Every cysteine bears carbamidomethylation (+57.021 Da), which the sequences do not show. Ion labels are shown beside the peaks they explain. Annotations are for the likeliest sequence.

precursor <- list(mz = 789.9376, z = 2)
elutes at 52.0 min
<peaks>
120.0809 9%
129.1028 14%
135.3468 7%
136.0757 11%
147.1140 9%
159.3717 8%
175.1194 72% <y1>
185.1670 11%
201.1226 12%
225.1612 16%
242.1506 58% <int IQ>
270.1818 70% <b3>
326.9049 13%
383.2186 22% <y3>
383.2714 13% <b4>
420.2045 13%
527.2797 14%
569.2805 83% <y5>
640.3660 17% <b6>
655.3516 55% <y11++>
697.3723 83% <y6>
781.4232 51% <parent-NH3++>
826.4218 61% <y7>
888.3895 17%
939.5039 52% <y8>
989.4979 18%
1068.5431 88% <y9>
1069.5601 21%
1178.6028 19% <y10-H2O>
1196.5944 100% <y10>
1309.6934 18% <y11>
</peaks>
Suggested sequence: LGVIQELEKGEAHR (0.99)
Modified residues: none | Monoisotopic mass: 1577.8526 Da | Explained intensity: 82% | Bonds covered: 9 of 13 | Species: Homo sapiens | Observed mass: 1577.861 Da | Order not fixed by the main ion series: L1-V3, G10-E11, A12-H13

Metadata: Sample: Homo sapiens. The experiment used HCD for fragmentation.